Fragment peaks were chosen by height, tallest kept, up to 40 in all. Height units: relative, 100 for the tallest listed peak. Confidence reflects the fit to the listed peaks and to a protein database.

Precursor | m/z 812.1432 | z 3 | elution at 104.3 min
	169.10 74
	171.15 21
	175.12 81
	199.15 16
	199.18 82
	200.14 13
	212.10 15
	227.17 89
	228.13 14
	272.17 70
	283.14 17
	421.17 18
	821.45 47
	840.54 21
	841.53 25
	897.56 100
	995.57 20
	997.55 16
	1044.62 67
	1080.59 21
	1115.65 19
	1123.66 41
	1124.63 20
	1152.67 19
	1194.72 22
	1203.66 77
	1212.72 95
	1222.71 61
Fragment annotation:
ion	m/z
y1 +R	175.12
y7	840.54
y8 +G	897.56
y9 +F	1044.62
y10 +A	1115.65
y11 +P	1212.72
b2 +IL	227.17
b9	995.57
b10 +Q	1123.66
b11 +V	1222.71
y11-H2O	1194.72
y21-NH3++	1152.67
a2	199.18
internal PA	169.10
internal QV-CO	200.14
internal QV	228.13
Likeliest peptide: ILLAEIRGEQVPAFGPLQTILR (probable)
Modifications: none; Calculated monoisotopic mass: 2433.4108 Da; Share of listed intensity explained: 69%; Cleavages seen: 9 of 21; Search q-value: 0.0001

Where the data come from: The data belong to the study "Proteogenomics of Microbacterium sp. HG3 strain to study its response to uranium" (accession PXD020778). The sample material stems from Microbacterium sp. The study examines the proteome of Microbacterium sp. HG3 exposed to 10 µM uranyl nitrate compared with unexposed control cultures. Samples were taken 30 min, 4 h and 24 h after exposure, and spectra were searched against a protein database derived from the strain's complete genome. Sample conditions: strain: HG3. Digestion of the proteins employed trypsin. Instrument: Q Exactive HF.